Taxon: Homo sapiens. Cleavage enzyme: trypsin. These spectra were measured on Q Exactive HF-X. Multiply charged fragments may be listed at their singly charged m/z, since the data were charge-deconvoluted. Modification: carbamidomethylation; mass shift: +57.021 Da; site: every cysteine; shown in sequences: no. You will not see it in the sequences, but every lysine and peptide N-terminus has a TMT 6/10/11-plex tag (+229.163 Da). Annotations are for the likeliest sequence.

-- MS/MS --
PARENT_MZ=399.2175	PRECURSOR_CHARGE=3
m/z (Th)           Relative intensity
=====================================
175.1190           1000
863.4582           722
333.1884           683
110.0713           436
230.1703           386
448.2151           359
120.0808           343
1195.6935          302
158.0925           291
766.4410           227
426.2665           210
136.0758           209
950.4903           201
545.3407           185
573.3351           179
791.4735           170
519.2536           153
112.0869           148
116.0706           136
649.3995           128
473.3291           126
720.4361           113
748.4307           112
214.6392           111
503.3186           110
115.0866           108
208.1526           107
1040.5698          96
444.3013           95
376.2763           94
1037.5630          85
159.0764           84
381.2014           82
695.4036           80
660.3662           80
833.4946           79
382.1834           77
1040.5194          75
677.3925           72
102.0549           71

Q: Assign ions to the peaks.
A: 175.1190 y1, 863.4582 b6, 333.1884 y3, 230.1703 intact tag, 448.2151 y4, 120.0808 F immonium, 158.0925 y1-NH3, 426.2665 b2-NH3, 950.4903 b7, 573.3351 b3-NH3, 519.2536 y5, 112.0869 R-NH3 immonium, 649.3995 a4, 720.4361 a5, 748.4307 b5, 159.0764 internal SA, 660.3662 b4-NH3, 677.3925 b4

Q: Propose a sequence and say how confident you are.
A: {"RGFSAN[Deamidated]SAR": "99%"}

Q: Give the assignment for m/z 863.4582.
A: The identity of the m/z 863.4582 peak is b6: the first 6 residues (RGFSAN), charge 1+.